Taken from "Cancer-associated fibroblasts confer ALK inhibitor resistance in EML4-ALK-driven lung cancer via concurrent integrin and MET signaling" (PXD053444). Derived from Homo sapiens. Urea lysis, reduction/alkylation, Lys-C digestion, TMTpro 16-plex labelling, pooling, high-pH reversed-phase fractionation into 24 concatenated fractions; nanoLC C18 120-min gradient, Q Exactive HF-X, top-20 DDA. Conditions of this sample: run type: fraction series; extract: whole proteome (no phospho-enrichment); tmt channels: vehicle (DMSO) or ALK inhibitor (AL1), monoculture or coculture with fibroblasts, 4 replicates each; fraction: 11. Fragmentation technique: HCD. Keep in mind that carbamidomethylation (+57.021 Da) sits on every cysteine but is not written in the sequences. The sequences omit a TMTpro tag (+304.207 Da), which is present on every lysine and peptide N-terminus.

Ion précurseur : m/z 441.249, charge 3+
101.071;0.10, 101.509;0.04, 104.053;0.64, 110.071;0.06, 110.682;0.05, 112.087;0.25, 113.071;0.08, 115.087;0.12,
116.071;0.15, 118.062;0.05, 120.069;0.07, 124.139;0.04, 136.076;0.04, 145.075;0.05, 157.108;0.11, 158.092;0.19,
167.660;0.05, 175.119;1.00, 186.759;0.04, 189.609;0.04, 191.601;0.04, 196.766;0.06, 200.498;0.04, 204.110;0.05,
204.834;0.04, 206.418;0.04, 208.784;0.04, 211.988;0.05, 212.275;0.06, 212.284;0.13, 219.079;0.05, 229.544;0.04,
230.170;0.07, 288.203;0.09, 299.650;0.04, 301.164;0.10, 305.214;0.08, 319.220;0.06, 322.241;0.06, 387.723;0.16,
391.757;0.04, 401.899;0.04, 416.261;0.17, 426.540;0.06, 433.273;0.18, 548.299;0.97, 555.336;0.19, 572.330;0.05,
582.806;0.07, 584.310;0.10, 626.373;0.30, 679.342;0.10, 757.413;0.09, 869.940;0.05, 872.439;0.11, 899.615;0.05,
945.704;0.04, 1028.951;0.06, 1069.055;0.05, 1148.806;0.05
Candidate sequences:
  QDMARQLR [99%]
Mods: only the fixed ones | Theoretical neutral mass: 1320.7257 Da | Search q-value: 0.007 | Observed mass: 1320.725 Da
Annotated peaks:
175.12,y1+
288.20,y2+
416.26,y3+
387.72,y6++
433.27,b1+
548.30,b2+
679.34,b3+
157.11,y1-H2O+
158.09,y1-NH3+
555.34,y4-NH3+
626.37,y5-NH3+
757.41,y6-NH3+
872.44,y7-NH3+
101.07,imm(Q)
104.05,imm(M)
112.09,imm(R-NH3)
305.21,cleaved tag